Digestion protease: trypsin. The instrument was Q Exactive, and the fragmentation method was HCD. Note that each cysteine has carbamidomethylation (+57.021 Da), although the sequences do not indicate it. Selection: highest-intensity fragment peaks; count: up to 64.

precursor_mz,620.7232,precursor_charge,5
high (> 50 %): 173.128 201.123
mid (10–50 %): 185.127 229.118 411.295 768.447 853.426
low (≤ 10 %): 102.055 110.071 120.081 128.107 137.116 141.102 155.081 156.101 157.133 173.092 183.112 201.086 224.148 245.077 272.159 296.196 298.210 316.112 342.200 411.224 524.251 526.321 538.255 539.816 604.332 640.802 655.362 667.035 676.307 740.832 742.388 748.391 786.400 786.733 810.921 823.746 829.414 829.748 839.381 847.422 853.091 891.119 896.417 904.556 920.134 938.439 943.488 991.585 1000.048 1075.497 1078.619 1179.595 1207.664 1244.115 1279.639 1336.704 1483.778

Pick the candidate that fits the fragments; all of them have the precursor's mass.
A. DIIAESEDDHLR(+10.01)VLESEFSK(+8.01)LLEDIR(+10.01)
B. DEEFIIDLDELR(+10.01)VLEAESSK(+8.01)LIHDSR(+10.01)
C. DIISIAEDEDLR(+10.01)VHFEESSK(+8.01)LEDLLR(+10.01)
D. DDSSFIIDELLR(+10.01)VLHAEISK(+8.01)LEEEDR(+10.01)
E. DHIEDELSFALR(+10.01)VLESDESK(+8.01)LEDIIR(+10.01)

Option C, DIISIAEDEDLR(+10.01)VHFEESSK(+8.01)LEDLLR(+10.01).

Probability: 0.99
Assignments:
185.127: y1
298.210: y2
411.295: y3
526.321: y4
655.362: y5
768.447: y6
904.556: y7
991.585: y8
1078.619: y9
539.816: y9^2
1207.664: y10
604.332: y10^2
1336.704: y11
1483.778: y12
810.921: y13^2
1000.048: y16^2
667.035: y16^3
748.391: y18^3
1179.595: y19^2
786.733: y19^3
1244.115: y20^2
829.748: y20^3
1279.639: y21^2
853.426: y21^3
891.119: y22^3
920.134: y23^3
229.118: b2
342.200: b3
411.224: b4-H2O
201.123: a2
173.092: internal AE-CO
201.086: internal AE
224.148: internal SK(+8.01)
245.077: internal ED
272.159: internal SIA
316.112: internal AED
102.055: imm. E
110.071: imm. H
120.081: imm. F